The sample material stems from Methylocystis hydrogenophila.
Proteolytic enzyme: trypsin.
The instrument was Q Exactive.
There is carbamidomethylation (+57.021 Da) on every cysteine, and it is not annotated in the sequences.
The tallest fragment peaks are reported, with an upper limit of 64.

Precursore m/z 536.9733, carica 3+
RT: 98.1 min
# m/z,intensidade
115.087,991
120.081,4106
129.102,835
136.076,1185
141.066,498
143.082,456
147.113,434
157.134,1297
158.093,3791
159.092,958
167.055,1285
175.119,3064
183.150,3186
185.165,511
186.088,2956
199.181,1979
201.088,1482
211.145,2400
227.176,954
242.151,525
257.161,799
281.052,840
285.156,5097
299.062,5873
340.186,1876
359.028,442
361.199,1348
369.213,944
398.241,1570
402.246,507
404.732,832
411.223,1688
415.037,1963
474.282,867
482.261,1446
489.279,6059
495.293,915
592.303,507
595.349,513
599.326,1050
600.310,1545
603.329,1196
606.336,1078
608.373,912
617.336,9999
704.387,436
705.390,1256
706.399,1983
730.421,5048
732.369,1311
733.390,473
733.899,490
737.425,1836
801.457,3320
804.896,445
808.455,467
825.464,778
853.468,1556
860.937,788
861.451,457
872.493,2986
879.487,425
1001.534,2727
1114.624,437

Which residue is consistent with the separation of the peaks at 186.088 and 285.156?
The gap equals 99.068 and corresponds to valine (V), which has a residue mass of 99.068.

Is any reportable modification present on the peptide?
No, none.

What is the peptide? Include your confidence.
NAVLPIEAAIQSNLR
How sure: 99%

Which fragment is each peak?
175.119: y1 | 402.246: y3 | 489.279: y4 | 617.336: y5 | 730.421: y6 | 801.457: y7 | 872.493: y8 | 1001.534: y9 | 1114.624: y10 | 606.336: y11++ | 186.088: b2 | 285.156: b3 | 398.241: b4 | 495.293: b5 | 608.373: b6 | 737.425: b7 | 808.455: b8 | 879.487: b9 | 599.326: y5-H2O | 600.310: y5-NH3 | 158.093: a2 | 257.161: a3 | 115.087: int AA-CO | 143.082: int AA | 183.150: int LP-CO | 201.088: int EA | 211.145: int LP | 242.151: int IQ | 340.186: int PIE | 411.223: int PIEA | 482.261: int PIEAA | 595.349: int PIEAAI

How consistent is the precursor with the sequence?
Calculated m/z 536.9738 implies an error of -0.9 ppm.